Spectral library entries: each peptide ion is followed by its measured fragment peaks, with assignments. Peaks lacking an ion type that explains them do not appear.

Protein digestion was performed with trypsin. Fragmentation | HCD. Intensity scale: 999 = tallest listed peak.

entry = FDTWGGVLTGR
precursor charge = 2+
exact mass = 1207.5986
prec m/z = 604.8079
Mass,Abund,Annotation
120.081,394,immonium F
159.092,223,immonium W
175.119,55,y1
189.087,32,int. DT-CO
217.082,85,int. DT
232.140,74,y2
235.108,163,a2
260.139,150,int. TW-CO
263.103,318,b2
288.135,65,int. TW
301.129,26,int. WGG
316.162,37,y3-NH3
333.188,82,y3
346.140,66,b3-H2O
364.150,91,b3
414.723,35,y8-NH3++
446.272,118,y4
545.341,49,y5
602.363,203,y6
659.384,999,y7
845.464,373,y8
946.509,224,y9
1061.535,97,y10
Estimated confidence: 0.99